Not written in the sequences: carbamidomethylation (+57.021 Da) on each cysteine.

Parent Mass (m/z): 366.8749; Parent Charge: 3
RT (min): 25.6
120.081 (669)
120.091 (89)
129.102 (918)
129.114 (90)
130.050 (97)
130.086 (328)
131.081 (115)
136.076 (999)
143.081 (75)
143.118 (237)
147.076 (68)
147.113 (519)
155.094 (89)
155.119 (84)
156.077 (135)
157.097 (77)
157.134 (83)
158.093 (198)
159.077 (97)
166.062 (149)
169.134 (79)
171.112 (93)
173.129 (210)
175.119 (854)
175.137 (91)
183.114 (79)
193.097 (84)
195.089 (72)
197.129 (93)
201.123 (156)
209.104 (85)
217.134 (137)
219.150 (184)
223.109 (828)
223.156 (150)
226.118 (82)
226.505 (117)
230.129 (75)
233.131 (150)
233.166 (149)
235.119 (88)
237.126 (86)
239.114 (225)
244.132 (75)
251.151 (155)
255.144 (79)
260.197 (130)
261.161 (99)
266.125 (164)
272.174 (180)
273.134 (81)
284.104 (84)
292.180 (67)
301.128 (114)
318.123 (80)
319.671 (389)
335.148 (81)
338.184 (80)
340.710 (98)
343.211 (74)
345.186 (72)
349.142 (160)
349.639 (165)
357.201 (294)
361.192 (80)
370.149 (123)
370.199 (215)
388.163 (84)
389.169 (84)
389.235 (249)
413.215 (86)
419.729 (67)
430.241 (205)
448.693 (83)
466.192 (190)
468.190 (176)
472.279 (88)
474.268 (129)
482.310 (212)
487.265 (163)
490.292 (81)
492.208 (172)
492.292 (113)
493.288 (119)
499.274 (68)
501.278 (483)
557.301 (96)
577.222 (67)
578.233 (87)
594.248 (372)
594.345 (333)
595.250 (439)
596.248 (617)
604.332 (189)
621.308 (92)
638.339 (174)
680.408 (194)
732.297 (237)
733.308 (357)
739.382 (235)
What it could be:
* IFVTHASPAR (98%)
Modifications: none; Formula: C50H79N15O13; Precursor mass error: +4.3 ppm; Intensity explained: 23%; Neutral mass: 1097.603 Da; Order not shown by the fragments: I1-F2, P8-A9
Ions assigned:
| m/z | ion |
|---|---|
| 120.081 | imm. F |
| 129.114 | imm. R |
| 158.093 | y1-NH3 |
| 175.119 | y1 |
| 233.166 | a2 |
| 261.161 | b2 |
| 319.671 | y6++ |
| 338.184 | int(VTH) |
| 343.211 | y3 |
| 361.192 | parent-NH3+++ |
| 370.199 | y7++ |
| 413.215 | y4-NH3 |
| 419.729 | y8++ |
| 430.241 | y4 |
| 501.278 | y5 |
| 621.308 | y6-NH3 |
| 638.339 | y6 |
| 739.382 | y7 |

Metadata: Species of origin: Sporothrix sp. Extracellular vesicles were isolated from two sporotrichosis agents, Sporothrix brasiliensis and Sporothrix schenckii, grown on solid medium, and their protein cargo was characterised by label-free proteomics to find shared and species-specific components. Three biological replicates per species were run, mostly in technical duplicate. Proteins were proteolysed with trypsin. The spectra come from Orbitrap Exploris 480, and fragmentation was by HCD.